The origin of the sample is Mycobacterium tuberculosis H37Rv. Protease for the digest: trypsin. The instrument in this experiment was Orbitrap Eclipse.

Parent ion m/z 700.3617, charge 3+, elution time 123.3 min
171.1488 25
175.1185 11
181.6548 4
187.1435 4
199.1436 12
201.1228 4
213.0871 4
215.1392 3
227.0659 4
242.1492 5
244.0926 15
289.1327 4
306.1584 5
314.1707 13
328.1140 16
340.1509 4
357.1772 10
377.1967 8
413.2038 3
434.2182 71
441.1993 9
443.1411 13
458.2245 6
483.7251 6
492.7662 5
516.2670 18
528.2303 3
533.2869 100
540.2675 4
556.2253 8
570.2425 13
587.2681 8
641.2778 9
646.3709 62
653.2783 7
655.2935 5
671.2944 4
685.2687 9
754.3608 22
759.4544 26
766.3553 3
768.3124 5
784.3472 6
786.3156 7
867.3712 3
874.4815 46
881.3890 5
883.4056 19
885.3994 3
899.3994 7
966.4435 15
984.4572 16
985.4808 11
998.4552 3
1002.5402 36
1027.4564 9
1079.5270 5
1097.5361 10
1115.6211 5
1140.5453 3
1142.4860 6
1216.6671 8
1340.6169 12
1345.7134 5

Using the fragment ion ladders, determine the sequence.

The uncharged mass of the precursor at m/z 700.3617 (3+) is 2098.063 Da.

y-ion ladder, read starting at the C-terminus, from H2O plus a proton (19.018):
y1 175.1185: +156.1007 = R
y2 306.1584: +131.0399 = M
y3 377.1967: +71.0383 = A
y4 434.2182: +57.0215 = G
y5 533.2869: +99.0687 = V
y6 646.3709: +113.0840 = L/I
y7 759.4544: +113.0835 = L/I
y8 874.4815: +115.0271 = D
y9 1002.5402: +128.0587 = Q
y10 1115.6211: +113.0809 = L/I
y11 1216.6671: +101.0460 = T
y12 1345.7134: +129.0463 = E
Delta mass, final y ion to intact peptide (MH+): 753.36 = an unresolved gap

b ladder as read from the N-terminus, with a proton (1.007) as the base:
b2 199.1436: +198.1363 = maybe V + V
b3 314.1707: +115.0271 = D
b? 641.2778: +327.1071 = an unresolved gap
b? 754.3608: +113.0830 = L/I
b? 883.4056: +129.0448 = E
b? 984.4572: +101.0516 = T
b? 1097.5361: +113.0789 = L/I
b? 1340.6169: +243.0808 = tentatively D + Q, or E + N, or G + W, order unknown

That gives [198.1363]D[327.1071]LETLQDLLVGAMR; these steps do not settle the rest. L = Leu or Ile.

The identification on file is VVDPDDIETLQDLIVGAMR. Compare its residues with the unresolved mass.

VV weighs 198.137, for the gap of 198.1363.
PDD weighs 327.107, for the gap of 327.1071.
Total: 2098.062 Da calculated, 2098.063 Da from the precursor.

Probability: 99%
Peaks accounted for: 171.15 is a2, 175.12 is y1, 187.14 is int(TL-CO), 199.14 is b2, 213.09 is int(DP), 215.14 is int(TL), 242.15 is int(LQ), 244.09 is int(QD), 289.13 is y2-NH3, 306.16 is y2, 314.17 is b3, 328.11 is int(DPD), 357.18 is int(LQD), 377.20 is y3, 434.22 is y4, 441.20 is int(PDDI), 443.14 is int(DPDD), 458.22 is int(TLQD), 492.77 is y9-H2O^2, 533.29 is y5, 570.24 is int(PDDIE), 641.28 is b6, 646.37 is y6, 754.36 is b7, 759.45 is y7, 874.48 is y8, 883.41 is b8, 966.44 is b9-H2O, 984.46 is b9, 1002.54 is y9, 1079.53 is b10-H2O, 1097.54 is b10, 1115.62 is y10, 1216.67 is y11, 1340.62 is b12, 1345.71 is y12